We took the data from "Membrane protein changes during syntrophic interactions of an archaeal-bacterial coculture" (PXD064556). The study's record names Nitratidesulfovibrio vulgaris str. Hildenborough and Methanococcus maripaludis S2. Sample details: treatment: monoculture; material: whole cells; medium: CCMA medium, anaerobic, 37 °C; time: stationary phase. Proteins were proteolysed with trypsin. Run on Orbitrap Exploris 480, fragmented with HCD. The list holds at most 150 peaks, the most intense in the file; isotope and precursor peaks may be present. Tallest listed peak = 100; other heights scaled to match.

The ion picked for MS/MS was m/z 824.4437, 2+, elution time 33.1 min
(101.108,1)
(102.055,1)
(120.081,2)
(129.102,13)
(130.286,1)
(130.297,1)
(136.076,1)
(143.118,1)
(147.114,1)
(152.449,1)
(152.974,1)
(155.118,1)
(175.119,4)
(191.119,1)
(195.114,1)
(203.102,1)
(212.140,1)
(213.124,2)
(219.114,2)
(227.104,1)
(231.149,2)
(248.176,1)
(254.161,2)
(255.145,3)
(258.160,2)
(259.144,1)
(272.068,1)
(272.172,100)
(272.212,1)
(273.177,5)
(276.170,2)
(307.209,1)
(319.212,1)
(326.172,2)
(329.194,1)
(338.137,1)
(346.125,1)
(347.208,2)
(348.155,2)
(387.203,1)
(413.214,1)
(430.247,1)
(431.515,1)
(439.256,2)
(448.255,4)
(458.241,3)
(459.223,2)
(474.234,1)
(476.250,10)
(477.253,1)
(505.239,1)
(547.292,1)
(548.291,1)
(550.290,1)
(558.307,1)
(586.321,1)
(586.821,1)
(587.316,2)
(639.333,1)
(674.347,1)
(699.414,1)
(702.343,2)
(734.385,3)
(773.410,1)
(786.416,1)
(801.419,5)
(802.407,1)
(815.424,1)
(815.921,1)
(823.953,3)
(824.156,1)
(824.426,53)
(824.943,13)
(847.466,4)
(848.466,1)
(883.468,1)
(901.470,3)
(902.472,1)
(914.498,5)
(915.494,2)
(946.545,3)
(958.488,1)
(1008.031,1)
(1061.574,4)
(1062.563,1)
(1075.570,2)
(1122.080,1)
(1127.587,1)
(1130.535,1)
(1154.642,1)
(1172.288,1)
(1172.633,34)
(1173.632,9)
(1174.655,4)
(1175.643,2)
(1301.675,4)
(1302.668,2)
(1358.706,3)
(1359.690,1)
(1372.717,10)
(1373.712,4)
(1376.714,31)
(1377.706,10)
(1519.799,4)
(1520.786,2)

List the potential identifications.
KFAEPEVLFLSDPR 99%

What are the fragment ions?
175.119 → y1
272.172 → y2
387.203 → y3
474.234 → y4
587.316 → y5
734.385 → y6
847.466 → y7
946.545 → y8
1075.570 → y9
1172.633 → y10
1301.675 → y11
1372.717 → y12
1519.799 → y13
276.170 → b2
347.208 → b3
476.250 → b4
702.343 → b6
801.419 → b7
914.498 → b8
1061.574 → b9
1174.655 → b10
1376.714 → b12
254.161 → y2-18
255.145 → y2-17
258.160 → b2-18
259.144 → b2-17
329.194 → b3-18
458.241 → b4-18
459.223 → b4-17
1358.706 → b12-18
1359.690 → b12-17
101.108 → a1
248.176 → a2
319.212 → a3
448.255 → a4
674.347 → a6
815.921 → prec-17(2+)
191.119 → int(FA-28)
219.114 → int(FA)
227.104 → int(EP)
326.172 → int(PEV)
348.155 → int(FAE)
439.256 → int(PEVL)
586.321 → int(PEVLF)
102.055 → imm(E)
120.081 → imm(F)
273.177 → y2 iso1
477.253 → b4 iso1
848.466 → y7 iso1
915.494 → b8 iso1
1173.632 → y10 iso1
1302.668 → y11 iso1
1373.712 → y12 iso1
1377.706 → b12 iso1